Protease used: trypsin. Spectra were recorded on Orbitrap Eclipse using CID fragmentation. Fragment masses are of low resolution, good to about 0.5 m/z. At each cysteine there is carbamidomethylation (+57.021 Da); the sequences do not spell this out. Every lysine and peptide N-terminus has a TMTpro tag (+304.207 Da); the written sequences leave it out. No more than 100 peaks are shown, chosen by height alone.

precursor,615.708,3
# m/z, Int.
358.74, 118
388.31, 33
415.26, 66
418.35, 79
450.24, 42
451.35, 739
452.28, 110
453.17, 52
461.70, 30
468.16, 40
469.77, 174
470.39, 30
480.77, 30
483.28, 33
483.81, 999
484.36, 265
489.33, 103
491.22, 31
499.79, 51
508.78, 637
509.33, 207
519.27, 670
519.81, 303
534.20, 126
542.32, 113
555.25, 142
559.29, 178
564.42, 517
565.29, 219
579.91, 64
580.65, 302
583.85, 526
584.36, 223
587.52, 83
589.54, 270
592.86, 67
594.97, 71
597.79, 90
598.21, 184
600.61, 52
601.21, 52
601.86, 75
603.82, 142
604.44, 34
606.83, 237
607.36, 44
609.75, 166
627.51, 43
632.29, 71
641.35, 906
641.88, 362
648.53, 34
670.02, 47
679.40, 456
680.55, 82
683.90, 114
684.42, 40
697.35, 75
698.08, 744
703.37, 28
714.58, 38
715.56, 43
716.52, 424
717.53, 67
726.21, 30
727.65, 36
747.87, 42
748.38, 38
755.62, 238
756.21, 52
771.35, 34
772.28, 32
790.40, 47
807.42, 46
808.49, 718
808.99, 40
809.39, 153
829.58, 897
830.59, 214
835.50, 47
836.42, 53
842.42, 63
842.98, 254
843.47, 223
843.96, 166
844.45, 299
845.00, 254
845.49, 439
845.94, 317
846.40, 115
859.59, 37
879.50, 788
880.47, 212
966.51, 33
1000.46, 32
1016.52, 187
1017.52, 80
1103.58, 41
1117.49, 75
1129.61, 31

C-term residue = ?
K, lysine.

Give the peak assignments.
y1 at 451.35 | y2 at 564.42 | y3 at 679.40 | y4 at 808.49 | y5 at 879.50 | y6 at 1016.52 | y6^2 at 508.78 | y7 at 1129.61 | y10^2 at 714.58 | b1 at 418.35 | b2 at 489.33 | b4 at 716.52 | b5 at 829.58 | b5^2 at 415.26 | b6^2 at 483.81 | b7^2 at 519.27 | b8^2 at 583.85 | b9^2 at 641.35 | b10^2 at 698.08 | precursor-H2O^3 at 609.75 | y1 M+1 at 452.28 | y3 M+1 at 680.55 | b4 M+1 at 717.53 | b5 M+1 at 830.59 | y5 M+1 at 880.47 | y6 M+1 at 1017.52

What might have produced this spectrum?
* LAQVLHAEDLK - 99%

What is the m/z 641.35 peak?
m/z 641.35 represents b9^2, namely the first 9 residues (LAQVLHAED), charge 2+.